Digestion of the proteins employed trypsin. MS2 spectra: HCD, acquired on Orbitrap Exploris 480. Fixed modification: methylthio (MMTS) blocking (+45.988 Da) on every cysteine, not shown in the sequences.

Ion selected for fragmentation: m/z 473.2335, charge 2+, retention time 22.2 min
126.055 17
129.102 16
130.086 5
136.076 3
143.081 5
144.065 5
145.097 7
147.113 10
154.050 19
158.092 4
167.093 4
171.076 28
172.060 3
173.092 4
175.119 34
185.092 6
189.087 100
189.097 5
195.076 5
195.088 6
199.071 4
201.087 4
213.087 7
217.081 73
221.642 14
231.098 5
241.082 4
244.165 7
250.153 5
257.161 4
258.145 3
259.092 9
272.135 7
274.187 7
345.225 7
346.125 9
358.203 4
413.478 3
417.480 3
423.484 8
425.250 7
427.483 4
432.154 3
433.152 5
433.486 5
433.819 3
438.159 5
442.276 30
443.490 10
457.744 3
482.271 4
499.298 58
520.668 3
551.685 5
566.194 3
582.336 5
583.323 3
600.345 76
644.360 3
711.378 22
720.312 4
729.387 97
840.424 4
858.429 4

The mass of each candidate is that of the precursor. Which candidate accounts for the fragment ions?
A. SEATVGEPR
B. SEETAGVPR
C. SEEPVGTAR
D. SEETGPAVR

Answer: D
The number of matched b and y ions is 4 for A, 8 for B, 6 for C and 12 for D.

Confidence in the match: 99%
Ions assigned: 158.092 y1-NH3, 175.119 y1, 189.087 a2, 199.071 b2-H2O, 213.087 ET-H2O internal, 217.081 b2, 221.642 y4(2+), 231.098 ET internal, 241.082 EE-H2O internal, 250.153 y5(2+), 257.161 y2-NH3, 259.092 EE internal, 274.187 y2, 345.225 y3, 346.125 b3, 425.250 y4-NH3, 442.276 y4, 482.271 y5-NH3, 499.298 y5, 582.336 y6-H2O, 583.323 y6-NH3, 600.345 y6, 711.378 y7-H2O, 729.387 y7, 840.424 y8-H2O, 858.429 y8